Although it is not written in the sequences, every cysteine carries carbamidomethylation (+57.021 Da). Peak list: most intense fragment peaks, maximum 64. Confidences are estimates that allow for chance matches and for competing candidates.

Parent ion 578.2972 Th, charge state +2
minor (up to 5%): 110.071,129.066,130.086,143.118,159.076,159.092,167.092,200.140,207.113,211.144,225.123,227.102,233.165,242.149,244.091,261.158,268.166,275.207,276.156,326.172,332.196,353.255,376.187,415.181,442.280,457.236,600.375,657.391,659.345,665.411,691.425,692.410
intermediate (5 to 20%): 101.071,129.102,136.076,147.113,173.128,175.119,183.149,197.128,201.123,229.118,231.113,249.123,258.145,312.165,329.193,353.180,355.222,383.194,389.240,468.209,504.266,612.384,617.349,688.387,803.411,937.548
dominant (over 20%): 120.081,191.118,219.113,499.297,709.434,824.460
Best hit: (pyro)-QIQDAIDLEK [confident]
Mods: cyclisation to pyroglutamate on the N-terminus | Calculated monoisotopic mass: 1154.5819 Da | Precursor error: -1.8 ppm | Precursor neutral mass: 1154.580 Da | Stretches of unproven order: Q1-I2
Fragment assignments: 147.113 [y1], 276.156 [y2], 389.240 [y3], 504.266 [y4], 617.349 [y5], 688.387 [y6], 803.411 [y7], 225.123 [b2], 353.180 [b3], 468.209 [b4], 129.102 [y1-H2O], 130.086 [y1-NH3], 258.145 [y2-H2O], 457.236 [y8-H2O^2+], 207.113 [b2-H2O], 197.128 [a2], 101.071 [Q immonium]
Looks chimeric with: AFIDPLGLPGR (2+, m/z 578.33): 175.119 [y1], 219.113 [b2], 329.193 [y3], 332.196 [b3], 442.280 [y4], 499.297 [y5], 612.384 [y6], 709.434 [y7], 824.460 [y8], 937.548 [y9]

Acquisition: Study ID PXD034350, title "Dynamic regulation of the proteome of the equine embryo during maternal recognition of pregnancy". Sample: Equus caballus. Experimental condition: material: embryo (conceptus). Protease: trypsin. Acquired on Q Exactive HF with HCD.